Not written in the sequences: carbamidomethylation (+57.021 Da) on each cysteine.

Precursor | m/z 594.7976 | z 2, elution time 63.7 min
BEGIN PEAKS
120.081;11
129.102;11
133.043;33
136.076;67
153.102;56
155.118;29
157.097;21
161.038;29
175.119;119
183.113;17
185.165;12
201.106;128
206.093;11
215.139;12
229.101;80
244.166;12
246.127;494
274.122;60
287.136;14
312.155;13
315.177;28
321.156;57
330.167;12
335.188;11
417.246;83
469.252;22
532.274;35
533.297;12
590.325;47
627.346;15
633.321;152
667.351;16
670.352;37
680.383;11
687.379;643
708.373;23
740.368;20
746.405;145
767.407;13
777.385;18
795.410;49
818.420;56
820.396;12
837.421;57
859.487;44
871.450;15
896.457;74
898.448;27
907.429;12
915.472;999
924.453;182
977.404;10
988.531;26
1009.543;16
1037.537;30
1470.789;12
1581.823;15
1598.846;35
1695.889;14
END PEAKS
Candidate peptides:
#1 CIPMPGSTGLR (99%)
Modifications: only the fixed ones
Formula: C49H85N15O15S2
Error: +1.3 ppm
Cleavages seen: 5 of 10
Protein match: Uncharacterized protein (g.37845, A0A1B6EKL5)
Residues: 287-297
Observed mass: 1187.581 Da
Order not fixed by the main ion series: C1-I2, G6-L10
Explained peaks:
m/z 133.043: a1
m/z 175.119: y1
m/z 201.106: internal PM-CO
m/z 229.101: internal PM
m/z 246.127: a2
m/z 274.122: b2
m/z 335.188: y7-H2O^2
m/z 590.325: y6
m/z 670.352: y7-NH3
m/z 687.379: y7
m/z 818.420: y8
m/z 898.448: y9-NH3
m/z 915.472: y9

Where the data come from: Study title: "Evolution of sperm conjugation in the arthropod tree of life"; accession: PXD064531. The proteins had been digested by trypsin. For these measurements the instrument was Orbitrap Fusion Lumos.